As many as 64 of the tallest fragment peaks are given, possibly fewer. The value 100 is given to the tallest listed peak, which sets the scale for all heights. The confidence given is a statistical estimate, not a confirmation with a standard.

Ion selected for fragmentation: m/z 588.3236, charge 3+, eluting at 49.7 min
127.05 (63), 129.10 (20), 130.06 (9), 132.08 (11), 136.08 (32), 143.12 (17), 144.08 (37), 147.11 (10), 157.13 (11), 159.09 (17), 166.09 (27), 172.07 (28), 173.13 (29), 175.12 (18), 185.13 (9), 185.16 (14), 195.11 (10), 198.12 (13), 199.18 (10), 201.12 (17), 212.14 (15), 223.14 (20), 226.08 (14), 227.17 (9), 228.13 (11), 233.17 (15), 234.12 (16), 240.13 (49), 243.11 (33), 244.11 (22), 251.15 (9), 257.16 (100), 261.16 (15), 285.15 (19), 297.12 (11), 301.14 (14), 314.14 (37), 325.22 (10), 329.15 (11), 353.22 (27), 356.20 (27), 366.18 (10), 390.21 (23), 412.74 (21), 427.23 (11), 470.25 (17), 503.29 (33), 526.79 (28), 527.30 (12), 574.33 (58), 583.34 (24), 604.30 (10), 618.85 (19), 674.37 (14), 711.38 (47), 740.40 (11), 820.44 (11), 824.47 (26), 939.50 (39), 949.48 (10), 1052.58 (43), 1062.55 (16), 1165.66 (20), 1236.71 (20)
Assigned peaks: 175.12 = y1 +R, 390.21 = y4 +GSA, 503.29 = y5 +L, 574.33 = y6 +A, 356.20 = y7++ +H, 412.74 = y8++ +L, 470.25 = y9++ +D, 526.79 = y10++ +L, 1165.66 = y11 +L, 583.34 = y11++, 1236.71 = y12 +A, 618.85 = y12++, 172.07 = b1 +(cam)-N, 285.15 = b2 +L, 711.38 = b6, 824.47 = b7 +L, 939.50 = b8 +D, 1052.58 = b9 +L, 674.37 = y13-NH3++, 144.08 = a1, 257.16 = a2, 157.13 = int. AL-CO, 185.13 = int. AL, 199.18 = int. LL-CO, 227.17 = int. LL, 228.13 = int. LN, 243.11 = int. NQ, 251.15 = int. LH, 314.14 = int. NQA, 366.18 = int. DLH, 427.23 = int. LNQA
Assignment: (cam)-NLNQALLDLHALGSAR
Match probability: 0.85
Competing matches: anything else (confidence 0.15)
Precursor mass error: +0.2 ppm
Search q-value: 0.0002
Observed mass: 1761.949 Da
Residues whose order the peaks leave open: N3-Q4, G13-A15

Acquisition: Sample details: material: lung. The digesting enzyme was trypsin. Precursor fragmentation: HCD.